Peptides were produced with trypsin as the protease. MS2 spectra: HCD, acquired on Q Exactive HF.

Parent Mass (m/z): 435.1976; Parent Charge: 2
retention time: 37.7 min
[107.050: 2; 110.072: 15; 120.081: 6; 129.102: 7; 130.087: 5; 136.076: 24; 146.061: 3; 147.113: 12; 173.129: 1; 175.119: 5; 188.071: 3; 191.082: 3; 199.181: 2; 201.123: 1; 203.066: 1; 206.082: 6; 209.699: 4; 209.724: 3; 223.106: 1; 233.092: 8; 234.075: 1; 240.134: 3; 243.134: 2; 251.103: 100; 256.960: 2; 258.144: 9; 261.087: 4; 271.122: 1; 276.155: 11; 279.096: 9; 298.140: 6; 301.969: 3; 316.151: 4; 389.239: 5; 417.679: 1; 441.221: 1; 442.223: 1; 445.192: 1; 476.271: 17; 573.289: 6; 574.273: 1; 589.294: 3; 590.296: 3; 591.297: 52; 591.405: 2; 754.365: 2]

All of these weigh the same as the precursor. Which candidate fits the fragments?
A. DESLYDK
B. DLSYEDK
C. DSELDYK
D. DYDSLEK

Option D. Tally of matched b and y ions: 3 for A, 3 for B, 4 for C and 7 for D.

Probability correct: 0.99
Fragment matches:
m/z 129.102: y1-H2O
m/z 130.087: y1-NH3
m/z 136.076: imm(Y)
m/z 147.113: y1
m/z 173.129: int(SL-CO)
m/z 201.123: int(SL)
m/z 203.066: int(DS)
m/z 243.134: int(LE)
m/z 251.103: a2
m/z 258.144: y2-H2O
m/z 261.087: b2-H2O
m/z 276.155: y2
m/z 279.096: b2
m/z 298.140: int(DSL-H2O)
m/z 316.151: int(DSL)
m/z 389.239: y3
m/z 445.192: int(DSLE)
m/z 476.271: y4
m/z 573.289: y5-H2O
m/z 574.273: y5-NH3
m/z 591.297: y5
m/z 754.365: y6